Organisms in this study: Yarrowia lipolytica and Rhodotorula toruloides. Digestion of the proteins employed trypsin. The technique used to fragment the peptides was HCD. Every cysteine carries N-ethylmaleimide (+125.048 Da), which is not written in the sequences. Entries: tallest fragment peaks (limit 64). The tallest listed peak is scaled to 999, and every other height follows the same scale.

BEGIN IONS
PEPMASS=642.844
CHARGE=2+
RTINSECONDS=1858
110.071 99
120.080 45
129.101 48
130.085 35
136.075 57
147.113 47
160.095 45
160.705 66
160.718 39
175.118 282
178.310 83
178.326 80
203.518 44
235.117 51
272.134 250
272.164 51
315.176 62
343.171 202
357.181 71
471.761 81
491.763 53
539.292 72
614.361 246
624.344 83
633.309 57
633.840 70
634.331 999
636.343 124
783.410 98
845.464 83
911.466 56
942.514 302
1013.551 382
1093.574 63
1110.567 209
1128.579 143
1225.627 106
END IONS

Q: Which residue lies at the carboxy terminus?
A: Arginine, i.e. R.

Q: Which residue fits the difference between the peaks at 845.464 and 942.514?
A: The two peaks differ by 97.050; this matches proline (P), residue mass 97.053.

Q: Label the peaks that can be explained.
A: 120.080 [imm F], 175.118 [y1], 272.134 [b2], 315.176 [a3], 343.171 [b3], 471.761 [y8^2], 491.763 [b9^2], 633.840 [parent-H2O^2], 634.331 [parent-NH3^2], 636.343 [b6], 783.410 [b7], 845.464 [y7], 911.466 [b8], 942.514 [y8], 1013.551 [y9], 1110.567 [b10], 1128.579 [y10]

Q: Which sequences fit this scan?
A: RDAPPVFQAQR (99%)

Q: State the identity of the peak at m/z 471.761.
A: The ion at m/z 471.761 is y8^2, corresponding to the last 8 residues (PPVFQAQR), charge 2+.

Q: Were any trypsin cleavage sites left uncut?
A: Yes, 1: after R1.

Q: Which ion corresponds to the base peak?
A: The signal at m/z 634.331 corresponds to parent-NH3^2, namely the whole peptide after loss of ammonia.